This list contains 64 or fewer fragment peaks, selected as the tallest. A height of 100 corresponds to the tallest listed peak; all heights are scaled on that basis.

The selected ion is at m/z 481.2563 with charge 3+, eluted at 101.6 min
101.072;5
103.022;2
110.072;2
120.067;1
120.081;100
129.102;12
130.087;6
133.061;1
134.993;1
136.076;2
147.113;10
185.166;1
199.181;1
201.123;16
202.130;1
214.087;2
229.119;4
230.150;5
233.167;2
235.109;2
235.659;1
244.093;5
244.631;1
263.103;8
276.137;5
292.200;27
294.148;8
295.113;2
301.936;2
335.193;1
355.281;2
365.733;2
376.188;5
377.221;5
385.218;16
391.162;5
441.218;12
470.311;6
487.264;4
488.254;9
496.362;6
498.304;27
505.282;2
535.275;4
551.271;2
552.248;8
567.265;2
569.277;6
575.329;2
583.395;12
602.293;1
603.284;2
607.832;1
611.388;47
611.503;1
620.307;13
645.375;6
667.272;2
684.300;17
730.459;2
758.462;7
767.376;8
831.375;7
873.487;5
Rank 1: DLRLLFDQFM(+15.99)K
Probability correct: 99%
Competing matches: none
Modifications: oxidation on M10; Molecular formula: C66H104N16O18S; Calculated monoisotopic mass: 1440.7435 Da; Error: +2.5 ppm; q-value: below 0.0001; Protein: Acyl-coenzyme A thioesterase THEM4 (Them4, Q3UUI3); Position in protein: 47-57; Stretches of unproven order: D1-L2
Assigned peaks:
101.072;5 "immonium Q"
103.022;2 "unassigned"
110.072;2 "unassigned"
120.067;1 "unassigned"
120.081;100 "immonium F"
129.102;12 "y(1)-H2O"
130.087;6 "y(1)-NH3"
133.061;1 "unassigned"
134.993;1 "unassigned"
136.076;2 "unassigned"
147.113;10 "y(1)"
185.166;1 "unassigned"
199.181;1 "unassigned"
201.123;16 "a(2)"
202.130;1 "unassigned"
214.087;2 "unassigned"
229.119;4 "b(2)"
230.150;5 "y(2)-CH4SO"
233.167;2 "unassigned"
235.109;2 "int. FD-CO"
235.659;1 "unassigned"
244.093;5 "int. DQ"
244.631;1 "unassigned"
263.103;8 "int. FD"
276.137;5 "y(2)-H2O"
292.200;27 "unassigned"
294.148;8 "y(2)"
295.113;2 "int. FM(+15.99)"
301.936;2 "unassigned"
335.193;1 "unassigned"
355.281;2 "unassigned"
365.733;2 "unassigned"
376.188;5 "int. LFD"
377.221;5 "y(3)-CH4SO"
385.218;16 "b(3)"
391.162;5 "int. FDQ"
441.218;12 "y(3)"
470.311;6 "a(4)"
487.264;4 "unassigned"
488.254;9 "unassigned"
496.362;6 "int. LRLL"
498.304;27 "b(4)"
505.282;2 "unassigned"
535.275;4 "unassigned"
551.271;2 "unassigned"
552.248;8 "y(4)-NH3"
567.265;2 "unassigned"
569.277;6 "y(4)"
575.329;2 "unassigned"
583.395;12 "a(5)"
602.293;1 "unassigned"
603.284;2 "unassigned"
607.832;1 "unassigned"
611.388;47 "b(5)"
611.503;1 "unassigned"
620.307;13 "y(5)-CH4SO"
645.375;6 "unassigned"
667.272;2 "y(5)-NH3"
684.300;17 "y(5)"
730.459;2 "a(6)"
758.462;7 "b(6)"
767.376;8 "y(6)-CH4SO"
831.375;7 "y(6)"
873.487;5 "b(7)"

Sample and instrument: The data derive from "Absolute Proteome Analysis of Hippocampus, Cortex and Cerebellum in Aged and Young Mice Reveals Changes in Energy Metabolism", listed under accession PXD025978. The sample was taken from Mus musculus. Conditions of this sample: strain: C57BL/10J; extract: SDS lysate, MED FASP LysC and trypsin digest. Peptides were produced with trypsin as the protease. MS instrument: Q Exactive HF | fragmentation: HCD.